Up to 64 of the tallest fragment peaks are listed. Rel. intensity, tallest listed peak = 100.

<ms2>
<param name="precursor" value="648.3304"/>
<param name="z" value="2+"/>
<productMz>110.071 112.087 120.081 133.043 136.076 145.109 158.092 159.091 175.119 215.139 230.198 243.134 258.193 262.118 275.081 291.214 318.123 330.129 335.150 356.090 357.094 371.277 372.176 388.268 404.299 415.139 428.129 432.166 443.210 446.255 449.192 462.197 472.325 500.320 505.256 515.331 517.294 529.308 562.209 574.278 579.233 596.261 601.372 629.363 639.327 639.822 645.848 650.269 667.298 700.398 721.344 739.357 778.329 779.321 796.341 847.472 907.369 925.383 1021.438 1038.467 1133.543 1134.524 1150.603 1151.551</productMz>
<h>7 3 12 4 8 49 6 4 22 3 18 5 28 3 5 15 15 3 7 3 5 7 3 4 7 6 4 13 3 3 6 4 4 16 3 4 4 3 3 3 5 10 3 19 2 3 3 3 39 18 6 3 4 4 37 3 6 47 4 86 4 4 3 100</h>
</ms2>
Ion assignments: 175.119 y1 | 335.150 y2 | 449.192 y3 | 596.261 y4 | 667.298 y5 | 796.341 y6 | 925.383 y7 | 1038.467 y8 | 258.193 b1 | 371.277 b2 | 500.320 b3 | 629.363 b4 | 700.398 b5 | 847.472 b6 | 158.092 y1-NH3 | 318.123 y2-NH3 | 432.166 y3-NH3 | 579.233 y4-NH3 | 650.269 y5-NH3 | 778.329 y6-H2O | 779.321 y6-NH3 | 907.369 y7-H2O | 1021.438 y8-NH3 | 230.198 a1 | 472.325 a3 | 601.372 a4 | 639.327 parent-H2O 2+ | 639.822 parent-NH3 2+ | 215.139 internal LE-CO | 243.134 internal LE | 262.118 internal FN | 275.081 internal NC(+57.02) | 330.129 internal EEA | 372.176 internal LEE | 443.210 internal LEEA | 462.197 internal EAFN | 112.087 imm. R-NH3 | 120.081 imm. F | 133.043 imm. C(cam) | 145.109 cleaved tag
ID: (+144.10)-LLEEAFNC(+57.02)R
How sure: very high, 99%
Could also be: nothing close
Modified residues: an iTRAQ 4-plex tag on the N-terminus and carbamidomethylation on C8
Chemical formula: C53[13C]3H90N15[15N]O17S
Mass error: +0.1 ppm
Explained intensity: 72%
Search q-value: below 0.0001
Protein: Thimet oligopeptidase (Thop1, Q8C1A5)
Taxon: Mus musculus
Order not shown by the fragments: none

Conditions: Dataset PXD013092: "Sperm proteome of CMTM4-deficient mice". The sample material stems from Mus musculus. Conditions of this sample: material: sperm; itraq mix: Cmtm4 knockout and wild type. The digesting enzyme was trypsin. Acquisition instrument: Q Exactive.